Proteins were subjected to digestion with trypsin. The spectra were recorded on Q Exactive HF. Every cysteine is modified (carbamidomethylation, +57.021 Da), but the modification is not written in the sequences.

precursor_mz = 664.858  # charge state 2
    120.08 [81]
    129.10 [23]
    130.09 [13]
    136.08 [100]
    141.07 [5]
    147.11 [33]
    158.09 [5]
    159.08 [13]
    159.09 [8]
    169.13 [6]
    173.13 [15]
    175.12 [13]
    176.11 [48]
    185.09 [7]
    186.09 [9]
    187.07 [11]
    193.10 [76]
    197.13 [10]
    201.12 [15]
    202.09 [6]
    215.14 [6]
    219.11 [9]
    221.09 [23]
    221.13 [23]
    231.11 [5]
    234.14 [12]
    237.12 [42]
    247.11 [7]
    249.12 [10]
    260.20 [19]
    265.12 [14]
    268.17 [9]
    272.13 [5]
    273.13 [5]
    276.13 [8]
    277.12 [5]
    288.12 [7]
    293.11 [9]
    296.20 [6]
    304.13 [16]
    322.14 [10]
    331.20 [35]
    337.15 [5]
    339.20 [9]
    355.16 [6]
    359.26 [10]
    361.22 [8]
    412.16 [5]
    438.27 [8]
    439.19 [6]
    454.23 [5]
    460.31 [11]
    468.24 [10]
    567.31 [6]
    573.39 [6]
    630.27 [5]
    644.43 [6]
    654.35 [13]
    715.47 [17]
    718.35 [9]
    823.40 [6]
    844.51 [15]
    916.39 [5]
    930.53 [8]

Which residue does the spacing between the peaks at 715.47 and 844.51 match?
The difference is 129.04, which corresponds to glutamate (E), residue mass 129.04.

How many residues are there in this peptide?
It contains 12 residues.

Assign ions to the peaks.
y1 = 147.11, y2 = 260.20, y3 = 359.26, y4 = 460.31, y5 = 573.39, y6 = 644.43, y7 = 715.47, y8 = 844.51, b2 = 221.09, b3 = 322.14, y1-H2O = 129.10, y1-NH3 = 130.09, b3-H2O = 304.13, a2 = 193.10, EAA internal = 272.13, Imm-Y = 136.08

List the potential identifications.
GYTYEAALTVLK
Chance of being right: 99%

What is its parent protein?
Acetyltransferase (PMI1960, B4F0H8, Proteus mirabilis), residues 108 to 119.

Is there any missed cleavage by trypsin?
Count: 0.

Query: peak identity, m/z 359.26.
The ion y3 gives the peak at m/z 359.26; it corresponds to the last 3 residues (VLK), charge 1+.